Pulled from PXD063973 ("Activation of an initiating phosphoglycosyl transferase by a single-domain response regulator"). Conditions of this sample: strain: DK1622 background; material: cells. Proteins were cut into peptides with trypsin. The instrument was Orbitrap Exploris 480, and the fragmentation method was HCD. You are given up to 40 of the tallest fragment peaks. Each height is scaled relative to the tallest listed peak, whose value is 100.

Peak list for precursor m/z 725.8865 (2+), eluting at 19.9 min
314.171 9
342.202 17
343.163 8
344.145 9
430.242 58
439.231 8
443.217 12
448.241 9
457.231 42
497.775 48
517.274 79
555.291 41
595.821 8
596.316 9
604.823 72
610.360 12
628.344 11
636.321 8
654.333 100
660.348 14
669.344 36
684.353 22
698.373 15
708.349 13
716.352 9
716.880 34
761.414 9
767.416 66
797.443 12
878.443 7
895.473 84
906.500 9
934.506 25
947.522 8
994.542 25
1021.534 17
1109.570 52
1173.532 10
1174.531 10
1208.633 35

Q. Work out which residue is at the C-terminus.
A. Arginine, symbol R.

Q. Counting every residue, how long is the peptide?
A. Number of residues: 13.

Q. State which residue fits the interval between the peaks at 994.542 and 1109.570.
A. Subtraction gives 115.028, which matches the residue mass of aspartate (D) (115.027).

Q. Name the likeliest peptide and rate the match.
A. IEVDVQLHSPSAR
Confidence in the match: 99%
Also possible: n/a

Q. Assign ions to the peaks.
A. 314.171 (internal VDV); 342.202 (b3); 343.163 (internal DVQ); 344.145 (internal EVD); 430.242 (y4); 439.231 (y8-18^2); 443.217 (internal EVDV); 448.241 (y8^2); 457.231 (b4); 497.775 (y9^2); 517.274 (y5); 555.291 (y10^2); 595.821 (y11-18^2); 596.316 (y11-17^2); 604.823 (y11^2); 636.321 (y6-18); 654.333 (y6); 669.344 (y12^2); 684.353 (b6); 716.880 (p-18^2); 767.416 (y7); 797.443 (b7); 878.443 (y8-17); 895.473 (y8); 906.500 (a8); 934.506 (b8); 994.542 (y9); 1021.534 (b9); 1109.570 (y10); 1208.633 (y11)

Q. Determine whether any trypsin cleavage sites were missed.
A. None were missed.

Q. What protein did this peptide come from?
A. Uncharacterized protein (MXAN_6198, Q1CZ44), residues 155 to 167.